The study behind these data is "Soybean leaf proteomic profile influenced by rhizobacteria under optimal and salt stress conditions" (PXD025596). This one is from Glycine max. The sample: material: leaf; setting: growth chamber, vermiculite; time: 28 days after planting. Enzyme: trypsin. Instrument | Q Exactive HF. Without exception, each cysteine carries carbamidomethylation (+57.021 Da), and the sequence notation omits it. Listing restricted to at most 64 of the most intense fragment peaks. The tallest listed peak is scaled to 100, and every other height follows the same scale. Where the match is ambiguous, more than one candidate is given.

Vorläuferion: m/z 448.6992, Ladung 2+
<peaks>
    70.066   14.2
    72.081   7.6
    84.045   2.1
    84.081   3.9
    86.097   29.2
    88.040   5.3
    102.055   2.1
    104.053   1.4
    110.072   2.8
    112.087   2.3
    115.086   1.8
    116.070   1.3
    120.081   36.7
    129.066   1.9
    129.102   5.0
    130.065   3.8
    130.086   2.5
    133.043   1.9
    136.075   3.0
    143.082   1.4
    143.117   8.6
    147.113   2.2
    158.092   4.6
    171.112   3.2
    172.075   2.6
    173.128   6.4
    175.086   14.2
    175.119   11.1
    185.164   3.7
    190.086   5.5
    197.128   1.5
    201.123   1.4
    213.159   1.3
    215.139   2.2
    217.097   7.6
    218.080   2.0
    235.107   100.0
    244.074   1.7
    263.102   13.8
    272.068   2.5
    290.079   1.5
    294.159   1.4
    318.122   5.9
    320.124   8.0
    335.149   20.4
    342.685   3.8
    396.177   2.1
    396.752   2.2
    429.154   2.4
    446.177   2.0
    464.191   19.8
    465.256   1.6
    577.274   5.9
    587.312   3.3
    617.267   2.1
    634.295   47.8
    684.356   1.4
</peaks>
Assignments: 175.12 (y1 +R) | 335.15 (y2 +C) | 464.19 (y3 +E) | 577.27 (y4 +I) | 634.30 (y5 +G) | 263.10 (b2 +DF) | 320.12 (b3 +G) | 158.09 (y1-17) | 318.12 (y2-17) | 446.18 (y3-18) | 617.27 (y5-17) | 88.04 (a1) | 235.11 (a2) | 143.12 (int GI-28) | 171.11 (int GI) | 272.07 (int EC-18) | 290.08 (int EC) | 84.05 (imm(E-18)) | 86.10 (imm(L/I)) | 102.06 (imm(E)) | 112.09 (imm(R-17)) | 120.08 (imm(F)) | 133.04 (imm(C(cam)))
Best hit: DFGIECR - firm
Modifications: only the fixed ones | Elemental formula: C37H57N11O13S | Error: -2.2 ppm | Share of listed intensity explained: 74% | Backbone bonds with an ion: 5 of 6 | Order taken from the database: D1-F2